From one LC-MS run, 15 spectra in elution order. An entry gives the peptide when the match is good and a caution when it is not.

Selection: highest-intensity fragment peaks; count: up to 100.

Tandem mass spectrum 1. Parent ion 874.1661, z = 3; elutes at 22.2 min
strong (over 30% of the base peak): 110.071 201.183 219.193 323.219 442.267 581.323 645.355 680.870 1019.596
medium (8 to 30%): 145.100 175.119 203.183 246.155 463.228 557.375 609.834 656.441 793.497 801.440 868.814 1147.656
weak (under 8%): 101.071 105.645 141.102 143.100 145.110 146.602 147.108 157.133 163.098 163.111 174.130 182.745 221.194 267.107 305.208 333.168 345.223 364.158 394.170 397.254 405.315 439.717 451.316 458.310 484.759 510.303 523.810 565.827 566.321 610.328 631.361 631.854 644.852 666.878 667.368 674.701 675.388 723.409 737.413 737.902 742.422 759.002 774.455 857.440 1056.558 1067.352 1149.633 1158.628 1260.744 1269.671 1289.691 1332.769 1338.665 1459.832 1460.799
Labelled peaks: none made
Top candidate: not identified

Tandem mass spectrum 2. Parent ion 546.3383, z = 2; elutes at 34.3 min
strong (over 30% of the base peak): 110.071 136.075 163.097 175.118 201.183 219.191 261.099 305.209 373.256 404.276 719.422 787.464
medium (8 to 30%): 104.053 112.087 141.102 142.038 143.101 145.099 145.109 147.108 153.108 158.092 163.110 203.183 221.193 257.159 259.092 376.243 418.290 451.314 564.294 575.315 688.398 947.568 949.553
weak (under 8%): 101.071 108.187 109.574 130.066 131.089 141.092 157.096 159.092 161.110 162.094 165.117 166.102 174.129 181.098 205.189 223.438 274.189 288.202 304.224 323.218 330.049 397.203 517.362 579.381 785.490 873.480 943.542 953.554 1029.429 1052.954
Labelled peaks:
y1+: 175.118
y2+: 274.189
y3+: 373.256
y5+: 575.315
y6+: 688.398
b1+: 404.276
b2+: 517.362
b4+: 719.422
y1-NH3+: 158.092
y2-NH3+: 257.159
imm. R-NH3: 112.087
Top candidate: [iTRAQ8plex]-VLSDVVR
Reliability: 0.50

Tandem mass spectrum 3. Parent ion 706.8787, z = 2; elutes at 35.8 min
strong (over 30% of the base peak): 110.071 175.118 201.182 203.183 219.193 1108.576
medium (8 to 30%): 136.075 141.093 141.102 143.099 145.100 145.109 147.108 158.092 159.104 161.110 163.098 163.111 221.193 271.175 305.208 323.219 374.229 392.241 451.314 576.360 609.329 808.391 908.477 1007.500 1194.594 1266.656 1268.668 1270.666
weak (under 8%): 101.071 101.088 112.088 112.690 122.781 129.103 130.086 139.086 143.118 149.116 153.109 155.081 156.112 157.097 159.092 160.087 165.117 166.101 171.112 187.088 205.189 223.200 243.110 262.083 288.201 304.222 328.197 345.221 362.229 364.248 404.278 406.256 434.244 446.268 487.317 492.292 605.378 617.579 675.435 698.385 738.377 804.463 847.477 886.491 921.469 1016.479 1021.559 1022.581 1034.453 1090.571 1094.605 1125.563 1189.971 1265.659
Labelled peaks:
y1+: 175.118
y2+: 288.201
y3+: 345.221
y4+: 492.292
y5+: 605.378
y7+: 847.477
y8+: 1007.500
b1+: 406.256
b4+: 808.391
b5+: 921.469
b7+: 1125.563
y1-NH3+: 158.092
y2-NH3+: 271.175
y3-NH3+: 328.197
imm. Q: 101.071
imm. R-NH3: 112.088
Top candidate: [iTRAQ8plex]-TC[Carbamidomethyl]NQLFGLR
Reliability: 0.90
Protein: UTP--glucose-1-phosphate uridylyltransferase (PCOR1329_LOCUS18765, A0ABN9RD88)

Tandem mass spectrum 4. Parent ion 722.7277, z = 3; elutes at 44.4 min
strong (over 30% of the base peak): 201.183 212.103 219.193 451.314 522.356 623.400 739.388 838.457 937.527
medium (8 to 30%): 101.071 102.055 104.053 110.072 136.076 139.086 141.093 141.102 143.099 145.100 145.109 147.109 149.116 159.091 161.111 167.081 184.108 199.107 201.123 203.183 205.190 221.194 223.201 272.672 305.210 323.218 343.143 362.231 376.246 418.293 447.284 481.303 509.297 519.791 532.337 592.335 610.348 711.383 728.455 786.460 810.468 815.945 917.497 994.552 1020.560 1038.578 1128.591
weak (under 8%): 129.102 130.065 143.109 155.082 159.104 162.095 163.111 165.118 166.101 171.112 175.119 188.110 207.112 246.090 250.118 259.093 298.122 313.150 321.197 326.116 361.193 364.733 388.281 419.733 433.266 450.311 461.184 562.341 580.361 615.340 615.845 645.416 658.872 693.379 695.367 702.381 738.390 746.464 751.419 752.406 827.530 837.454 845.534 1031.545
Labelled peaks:
y1+: 451.314
y2+: 522.356
y3+: 623.400
y4+: 786.460
y5+: 917.497
y6+: 1031.545
y7+: 1128.591
b1+: 362.231
b2+: 509.297
b3+: 610.348
b4+: 739.388
b5+: 838.457
b6+: 937.527
b7+: 1038.578
b3-H2O+: 592.335
b7-H2O+: 1020.560
a2+: 481.303
int(TPN): 313.150
int(PNM): 343.143
imm. E: 102.055
imm. M: 104.053
imm. Y: 136.076
tag ion: 305.210
Top candidate: [iTRAQ8plex]-GFTEVVTPNMYTAK[iTRAQ8plex]
Reliability: 0.99

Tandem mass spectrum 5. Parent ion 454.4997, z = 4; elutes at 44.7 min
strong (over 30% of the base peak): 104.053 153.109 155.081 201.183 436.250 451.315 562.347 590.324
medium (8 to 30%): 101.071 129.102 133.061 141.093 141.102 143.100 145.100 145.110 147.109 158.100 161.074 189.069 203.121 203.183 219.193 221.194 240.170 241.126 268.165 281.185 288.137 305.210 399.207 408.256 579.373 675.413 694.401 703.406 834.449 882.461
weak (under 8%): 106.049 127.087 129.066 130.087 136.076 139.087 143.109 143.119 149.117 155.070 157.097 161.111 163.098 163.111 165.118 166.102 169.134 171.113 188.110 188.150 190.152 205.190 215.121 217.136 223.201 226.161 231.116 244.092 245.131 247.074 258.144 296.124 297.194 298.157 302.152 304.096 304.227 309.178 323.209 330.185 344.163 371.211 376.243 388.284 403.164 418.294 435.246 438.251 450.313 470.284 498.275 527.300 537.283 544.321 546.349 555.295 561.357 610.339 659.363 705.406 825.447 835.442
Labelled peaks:
y1+: 451.315
y1++: 226.161
y2+: 579.373
y3+: 694.401
y4+: 825.447
y5+: 882.461
b1+: 436.250
b3+: 590.324
b4+: 703.406
b5+: 834.449
y2-NH3+: 562.347
a1+: 408.256
a4+: 675.413
int(PGI): 268.165
int(MVG): 288.137
int(GIM): 302.152
int(GMD): 304.096
int(PGIM): 399.207
int(VGMD): 403.164
int(PGIMV): 498.275
int(PGIMVG): 555.295
imm. Q: 101.071
imm. M: 104.053
tag ion: 305.210
Top candidate: [iTRAQ8plex]-MPGIMVGMDQK[iTRAQ8plex]
Reliability: 0.99

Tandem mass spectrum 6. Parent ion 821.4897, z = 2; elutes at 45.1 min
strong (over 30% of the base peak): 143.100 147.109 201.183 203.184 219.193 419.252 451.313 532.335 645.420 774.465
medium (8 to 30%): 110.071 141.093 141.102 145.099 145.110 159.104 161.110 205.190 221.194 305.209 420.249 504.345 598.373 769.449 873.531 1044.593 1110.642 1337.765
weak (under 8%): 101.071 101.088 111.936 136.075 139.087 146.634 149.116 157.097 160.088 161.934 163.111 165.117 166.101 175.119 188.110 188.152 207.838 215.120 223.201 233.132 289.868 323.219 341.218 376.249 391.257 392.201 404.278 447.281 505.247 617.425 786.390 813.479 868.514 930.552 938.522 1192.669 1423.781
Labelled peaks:
y1+: 451.313
y2+: 598.373
y4+: 769.449
y5+: 868.514
y7+: 1110.642
b1+: 419.252
b2+: 532.335
b3+: 645.420
b4+: 774.465
b5+: 873.531
b6+: 930.552
b7+: 1044.593
a1+: 391.257
a2+: 504.345
a3+: 617.425
tag ion: 305.209
Top candidate: [iTRAQ8plex]-NLLEVGNFK[iTRAQ8plex]
Reliability: 0.99
Protein: PABC domain-containing protein (PCOR1329_LOCUS52051, A0ABN9UVH1)

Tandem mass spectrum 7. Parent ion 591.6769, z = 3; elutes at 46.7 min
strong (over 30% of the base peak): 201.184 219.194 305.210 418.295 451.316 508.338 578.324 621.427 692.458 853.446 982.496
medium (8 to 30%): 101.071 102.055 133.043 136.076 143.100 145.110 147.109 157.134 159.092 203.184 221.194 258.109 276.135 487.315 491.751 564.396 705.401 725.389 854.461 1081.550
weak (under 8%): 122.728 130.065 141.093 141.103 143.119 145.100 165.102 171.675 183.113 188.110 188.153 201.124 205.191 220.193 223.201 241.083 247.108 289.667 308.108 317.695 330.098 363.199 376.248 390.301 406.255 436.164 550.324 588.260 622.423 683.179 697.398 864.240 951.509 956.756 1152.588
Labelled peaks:
y1+: 451.316
y2+: 508.338
y3+: 621.427
y4+: 692.458
b1+: 418.295
b2+: 578.324
b3+: 725.389
b4+: 853.446
b5+: 982.496
b6+: 1081.550
b7+: 1152.588
a1+: 390.301
a2+: 550.324
a3+: 697.398
int(QE): 258.109
int(FQ): 276.135
int(C[Carbamidomethyl]FQ): 436.164
imm. Q: 101.071
imm. E: 102.055
imm. C(cam): 133.043
tag ion: 305.210
Top candidate: [iTRAQ8plex]-IC[Carbamidomethyl]FQEVALGK[iTRAQ8plex]
Reliability: 0.99
Protein: Alanine--tRNA ligase (PCOR1329_LOCUS26152, A0ABN9S382)

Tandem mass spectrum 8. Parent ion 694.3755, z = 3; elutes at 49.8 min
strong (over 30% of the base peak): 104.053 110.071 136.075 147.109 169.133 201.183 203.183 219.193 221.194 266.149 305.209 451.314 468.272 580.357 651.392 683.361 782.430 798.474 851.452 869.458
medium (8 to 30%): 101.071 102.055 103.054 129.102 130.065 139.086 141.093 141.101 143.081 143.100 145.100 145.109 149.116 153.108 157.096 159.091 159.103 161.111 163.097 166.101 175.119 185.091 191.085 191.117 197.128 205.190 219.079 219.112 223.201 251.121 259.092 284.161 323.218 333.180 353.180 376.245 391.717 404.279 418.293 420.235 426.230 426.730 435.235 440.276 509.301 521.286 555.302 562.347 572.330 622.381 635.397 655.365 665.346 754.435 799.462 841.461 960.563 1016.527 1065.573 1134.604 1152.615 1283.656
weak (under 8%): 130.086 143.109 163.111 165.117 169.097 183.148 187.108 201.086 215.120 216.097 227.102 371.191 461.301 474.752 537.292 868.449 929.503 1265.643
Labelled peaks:
y1+: 451.314
y2+: 580.357
y3+: 651.392
y5+: 929.503
y6+: 1016.527
b1+: 468.272
b2+: 555.302
b3+: 683.361
b4+: 782.430
b5+: 869.458
b7+: 1065.573
b8+: 1152.615
b9+: 1283.656
y2-H2O+: 562.347
b2-H2O+: 537.292
b3-H2O+: 665.346
b5-H2O+: 851.452
b8-H2O+: 1134.604
b9-H2O+: 1265.643
a1+: 440.276
a3+: 655.365
a4+: 754.435
a5+: 841.461
int(VSP-H2O): 266.149
int(VSP): 284.161
int(SPVS): 371.191
imm. Q: 101.071
imm. E: 102.055
imm. M: 104.053
imm. Y: 136.075
tag ion: 305.209
Top candidate: [iTRAQ8plex]-YSQVSPVSMFAEK[iTRAQ8plex]
Reliability: 0.99

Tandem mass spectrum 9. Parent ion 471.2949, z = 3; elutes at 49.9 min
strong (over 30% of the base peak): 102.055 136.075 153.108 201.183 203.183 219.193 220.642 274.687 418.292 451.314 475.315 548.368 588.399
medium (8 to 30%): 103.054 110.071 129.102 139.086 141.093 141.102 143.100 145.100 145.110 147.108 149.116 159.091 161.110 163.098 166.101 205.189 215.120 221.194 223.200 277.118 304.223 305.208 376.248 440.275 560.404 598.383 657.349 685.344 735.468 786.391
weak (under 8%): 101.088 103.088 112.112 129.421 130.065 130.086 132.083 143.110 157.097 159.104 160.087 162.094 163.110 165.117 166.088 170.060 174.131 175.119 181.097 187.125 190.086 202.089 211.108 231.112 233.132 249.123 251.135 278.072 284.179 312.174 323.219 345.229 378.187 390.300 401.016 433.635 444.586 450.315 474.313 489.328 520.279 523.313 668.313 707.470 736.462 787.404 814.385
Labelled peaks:
y1+: 451.314
y2+: 548.368
y2++: 274.687
b1+: 418.292
b2+: 475.315
b3+: 588.399
b4+: 735.468
a1+: 390.300
a3+: 560.404
a4+: 707.470
imm. E: 102.055
tag ion: 305.208
Top candidate: [iTRAQ8plex]-LGLFEPK[iTRAQ8plex]
Reliability: 0.75

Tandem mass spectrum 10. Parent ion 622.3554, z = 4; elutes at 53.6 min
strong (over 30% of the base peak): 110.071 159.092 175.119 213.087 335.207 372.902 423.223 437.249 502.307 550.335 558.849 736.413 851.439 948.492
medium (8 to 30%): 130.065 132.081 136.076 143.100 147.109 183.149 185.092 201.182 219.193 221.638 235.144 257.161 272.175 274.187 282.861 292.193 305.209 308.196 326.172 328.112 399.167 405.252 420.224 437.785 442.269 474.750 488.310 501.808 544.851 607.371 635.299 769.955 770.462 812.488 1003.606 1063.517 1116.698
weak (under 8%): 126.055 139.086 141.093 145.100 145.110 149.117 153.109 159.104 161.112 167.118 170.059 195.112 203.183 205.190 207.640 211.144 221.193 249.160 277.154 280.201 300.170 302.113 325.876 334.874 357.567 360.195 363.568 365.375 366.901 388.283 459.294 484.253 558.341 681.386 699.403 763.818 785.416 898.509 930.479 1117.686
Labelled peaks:
y1+: 175.119
y2+: 274.187
y3+: 437.249
y4+: 550.335
y5+: 736.413
y6+: 851.439
y7+: 948.492
y7++: 474.750
y8+: 1063.517
b1+: 442.269
b1++: 221.638
b2++: 437.785
b2+++: 292.193
b3+: 1003.606
b3++: 502.307
b3+++: 335.207
b4+: 1116.698
b4++: 558.849
b4+++: 372.902
b5++: 607.371
b5+++: 405.252
b8++: 769.955
y2-NH3+: 257.161
y3-NH3+: 420.224
y5-NH3++: 360.195
y7-H2O+: 930.479
int(PP-CO): 167.118
int(LP-CO): 183.149
int(DP-CO): 185.092
int(PP): 195.112
int(LP): 211.144
int(DP): 213.087
int(LY-CO): 249.160
int(WL-CO): 272.175
int(LY): 277.154
int(WL): 300.170
int(DW): 302.113
int(LPP): 308.196
int(PLD): 326.172
int(DPD): 328.112
int(PDW): 399.167
int(PPLD): 423.223
int(PPLDPD): 635.299
imm. H: 110.071
imm. Y: 136.076
imm. W: 159.092
tag ion: 305.209
b8++ M+1: 770.462
Top candidate: [iTRAQ8plex]-HK[iTRAQ8plex]ELPPLDPDWLYVR
Reliability: 0.99

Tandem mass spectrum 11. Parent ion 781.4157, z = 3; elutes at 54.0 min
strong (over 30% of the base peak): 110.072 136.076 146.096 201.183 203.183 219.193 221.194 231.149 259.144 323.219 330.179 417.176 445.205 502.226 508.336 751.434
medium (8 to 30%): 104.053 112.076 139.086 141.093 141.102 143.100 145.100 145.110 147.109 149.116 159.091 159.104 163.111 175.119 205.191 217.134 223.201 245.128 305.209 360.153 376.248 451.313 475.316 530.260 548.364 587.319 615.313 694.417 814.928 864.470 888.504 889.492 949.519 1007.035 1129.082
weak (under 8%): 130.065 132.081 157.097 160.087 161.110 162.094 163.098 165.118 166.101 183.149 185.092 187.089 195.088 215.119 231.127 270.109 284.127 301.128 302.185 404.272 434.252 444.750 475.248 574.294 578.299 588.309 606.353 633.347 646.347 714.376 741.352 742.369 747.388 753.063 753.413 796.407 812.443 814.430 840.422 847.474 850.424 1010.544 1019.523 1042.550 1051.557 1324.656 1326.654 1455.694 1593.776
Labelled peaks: none made
Top candidate: no reliable match

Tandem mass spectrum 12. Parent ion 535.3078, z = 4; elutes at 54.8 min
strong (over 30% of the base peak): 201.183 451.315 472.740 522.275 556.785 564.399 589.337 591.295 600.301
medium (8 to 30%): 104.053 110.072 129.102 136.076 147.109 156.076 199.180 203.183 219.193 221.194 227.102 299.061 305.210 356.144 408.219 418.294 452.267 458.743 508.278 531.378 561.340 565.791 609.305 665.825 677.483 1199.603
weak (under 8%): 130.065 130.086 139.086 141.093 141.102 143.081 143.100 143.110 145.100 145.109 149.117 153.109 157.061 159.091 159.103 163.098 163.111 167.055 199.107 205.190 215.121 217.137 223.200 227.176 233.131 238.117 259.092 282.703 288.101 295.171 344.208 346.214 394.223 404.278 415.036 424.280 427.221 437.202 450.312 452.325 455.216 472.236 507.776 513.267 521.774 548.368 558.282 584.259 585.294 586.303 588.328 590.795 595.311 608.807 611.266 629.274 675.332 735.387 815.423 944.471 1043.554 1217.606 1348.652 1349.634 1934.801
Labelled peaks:
y1+: 451.315
y2+: 564.399
y2++: 282.703
y3+: 677.483
b2+: 589.337
b2++: 295.171
b4++: 408.219
b5+: 944.471
b5++: 472.740
b6++: 522.275
b7++: 565.791
b8+: 1217.606
b8++: 609.305
b9+: 1348.652
b6-H2O++: 513.267
b7-H2O++: 556.785
b8-H2O+: 1199.603
b8-H2O++: 600.301
b9-H2O++: 665.825
a1+: 424.280
a2+: 561.340
int(PE-CO): 199.107
int(IL-CO): 199.180
int(PE): 227.102
int(IL): 227.176
int(EE): 259.092
int(PEE): 356.144
int(PEEVSS): 629.274
imm. M: 104.053
imm. H: 110.072
tag ion: 305.210
Top candidate: [iTRAQ8plex]-FHPEEVSSMILLK[iTRAQ8plex]
Reliability: 0.99

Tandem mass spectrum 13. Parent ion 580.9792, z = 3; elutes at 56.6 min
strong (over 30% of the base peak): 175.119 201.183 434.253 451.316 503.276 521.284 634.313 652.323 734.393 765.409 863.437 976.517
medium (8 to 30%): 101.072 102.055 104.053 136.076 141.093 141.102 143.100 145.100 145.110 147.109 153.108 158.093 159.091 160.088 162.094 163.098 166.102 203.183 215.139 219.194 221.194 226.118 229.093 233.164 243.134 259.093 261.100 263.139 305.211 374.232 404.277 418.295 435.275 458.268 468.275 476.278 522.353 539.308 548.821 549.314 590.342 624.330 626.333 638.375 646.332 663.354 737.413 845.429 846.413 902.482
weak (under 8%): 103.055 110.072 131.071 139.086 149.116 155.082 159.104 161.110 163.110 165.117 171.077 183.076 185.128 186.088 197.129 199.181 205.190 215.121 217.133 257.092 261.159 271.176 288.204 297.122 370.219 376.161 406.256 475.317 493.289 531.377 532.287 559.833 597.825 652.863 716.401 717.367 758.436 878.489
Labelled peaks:
y1+: 175.119
y2+: 288.204
y3+: 435.275
y4+: 549.314
y5+: 663.354
y6+: 734.393
y7+: 863.437
y8+: 976.517
b1+: 434.253
b2+: 521.284
b3+: 652.323
b4+: 765.409
b5+: 878.489
y1-NH3+: 158.093
y2-NH3+: 271.176
y4-NH3+: 532.287
y5-NH3+: 646.332
y6-NH3+: 717.367
y7-H2O+: 845.429
y7-NH3+: 846.413
b2-H2O+: 503.276
b3-H2O+: 634.313
a1+: 406.256
a2+: 493.289
a3+: 624.330
a4+: 737.413
int(AN): 186.088
int(LE-CO): 215.139
int(NN): 229.093
int(FL-CO): 233.164
int(LE): 243.134
int(FL): 261.159
int(NNF): 376.161
imm. E: 102.055
imm. M: 104.053
tag ion: 305.211
Top candidate: [iTRAQ8plex]-ESMILEANNFLR
Reliability: 0.99
Protein: Isoleucyl-tRNA synthetase (PCOR1329_LOCUS26076, A0ABN9S303)

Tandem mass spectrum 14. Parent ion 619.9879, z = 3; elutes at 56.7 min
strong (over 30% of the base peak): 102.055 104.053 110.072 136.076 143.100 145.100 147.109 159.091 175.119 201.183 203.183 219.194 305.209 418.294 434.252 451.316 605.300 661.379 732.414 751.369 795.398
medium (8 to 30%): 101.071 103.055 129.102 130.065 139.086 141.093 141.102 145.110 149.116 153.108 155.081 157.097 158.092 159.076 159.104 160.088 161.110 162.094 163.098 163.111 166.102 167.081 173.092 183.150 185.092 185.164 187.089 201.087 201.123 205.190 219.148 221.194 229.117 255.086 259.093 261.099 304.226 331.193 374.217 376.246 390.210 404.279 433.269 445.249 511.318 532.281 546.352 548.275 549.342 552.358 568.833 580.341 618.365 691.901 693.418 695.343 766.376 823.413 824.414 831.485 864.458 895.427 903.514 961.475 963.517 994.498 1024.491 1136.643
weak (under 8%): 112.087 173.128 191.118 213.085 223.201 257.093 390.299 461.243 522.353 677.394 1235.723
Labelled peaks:
y1+: 175.119
y3+: 374.217
y4+: 445.249
y5+: 532.281
y6+: 695.343
y7+: 766.376
y8+: 895.427
y9+: 994.498
b1+: 434.252
b3+: 751.369
b4+: 864.458
b5+: 963.517
y1-NH3+: 158.092
imm. Q: 101.071
imm. E: 102.055
imm. M: 104.053
imm. R-NH3: 112.087
imm. Y: 136.076
imm. W: 159.091
tag ion: 305.209
Top candidate: [iTRAQ8plex]-EWMLVEAYSAAQR
Reliability: 0.98
Protein: Selenoprotein O (PCOR1329_LOCUS45659, A0ABN9U719)

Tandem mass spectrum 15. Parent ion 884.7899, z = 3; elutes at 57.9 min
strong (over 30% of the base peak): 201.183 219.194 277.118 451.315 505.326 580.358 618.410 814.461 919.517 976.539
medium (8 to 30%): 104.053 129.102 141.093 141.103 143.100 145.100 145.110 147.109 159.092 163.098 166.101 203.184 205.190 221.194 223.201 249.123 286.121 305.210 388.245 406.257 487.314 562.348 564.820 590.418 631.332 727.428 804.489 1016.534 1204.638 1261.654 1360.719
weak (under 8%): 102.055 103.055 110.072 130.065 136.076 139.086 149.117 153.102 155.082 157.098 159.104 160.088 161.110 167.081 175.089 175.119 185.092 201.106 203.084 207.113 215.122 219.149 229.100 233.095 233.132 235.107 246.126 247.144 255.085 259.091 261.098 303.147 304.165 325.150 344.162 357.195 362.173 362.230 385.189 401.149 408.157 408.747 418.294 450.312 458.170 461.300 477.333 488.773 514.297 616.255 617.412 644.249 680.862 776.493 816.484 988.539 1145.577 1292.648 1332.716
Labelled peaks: none made
Top candidate: unidentified

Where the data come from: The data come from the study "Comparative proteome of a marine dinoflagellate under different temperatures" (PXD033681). Origin (species): Prorocentrum donghaiense. The study asks how temperature changes the proteome of the marine dinoflagellate Prorocentrum donghaiense. Cultures were acclimated semi-continuously at 19, 22, 25 and 28 °C, and two biological replicates per temperature were combined in one iTRAQ 8-plex set that was fractionated before LC-MS/MS. The sample: material: cells; medium: K medium in filtered seawater (30 psu); itraq mix: 19, 22, 25 and 28 °C, two biological replicates each. The proteins had been digested by trypsin. The peptide ions were fragmented by HCD; the mass spectrometer was Q Exactive.